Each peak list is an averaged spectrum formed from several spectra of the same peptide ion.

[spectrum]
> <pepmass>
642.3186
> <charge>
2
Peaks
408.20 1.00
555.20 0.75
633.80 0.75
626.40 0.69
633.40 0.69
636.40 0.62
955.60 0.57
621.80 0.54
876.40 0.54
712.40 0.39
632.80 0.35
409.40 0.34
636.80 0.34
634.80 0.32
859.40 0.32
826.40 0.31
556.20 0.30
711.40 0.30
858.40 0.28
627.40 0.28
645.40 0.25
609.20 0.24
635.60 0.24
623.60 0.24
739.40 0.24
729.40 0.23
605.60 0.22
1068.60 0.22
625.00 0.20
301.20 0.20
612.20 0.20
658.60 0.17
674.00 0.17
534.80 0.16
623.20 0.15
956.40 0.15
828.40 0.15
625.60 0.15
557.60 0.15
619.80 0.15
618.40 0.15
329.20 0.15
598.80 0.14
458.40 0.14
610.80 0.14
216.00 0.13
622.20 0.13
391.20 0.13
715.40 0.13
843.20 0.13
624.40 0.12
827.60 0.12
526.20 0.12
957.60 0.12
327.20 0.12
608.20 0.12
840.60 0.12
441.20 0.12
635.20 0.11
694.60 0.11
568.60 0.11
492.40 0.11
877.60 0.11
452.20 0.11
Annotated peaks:
- y3 +NM[+15.9949]K, 408.20
- y4 +F, 555.20
- y5 +A, 626.40
- y6 +L, 739.40
- y7 +S, 826.40
- y8 +E, 955.60
- y9 +L, 1068.60
- y9++, 534.80
- b2 +NT, 216.00
- b3 +L, 329.20
- b4 +E, 458.40
- b7 +SLA, 729.40
- b8 +F, 876.40
- y3-NH3, 391.20
- b4-NH3, 441.20
- b7-H2O, 711.40
- b8-H2O, 858.40
- a3, 301.20
- precursor-H2O++, 633.40
- y3 isotope, 409.40
- y4 isotope, 556.20
- y5 isotope, 627.40
- y7 isotope, 827.60
- b8 isotope, 877.60
- y8 isotope, 956.40
Ranking: {"NTLESLAFNM[+15.9949]K": "99%"}
Theoretical neutral mass: 1282.6227 Da | Explained intensity: 49% | Bonds covered: 7 of 10 | Order not fixed by the main ion series: N1-T2, N9-K11

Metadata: Source species: Danio rerio. Peptide fragmentation: CID. Fragment m/z values are accurate only to about 0.5.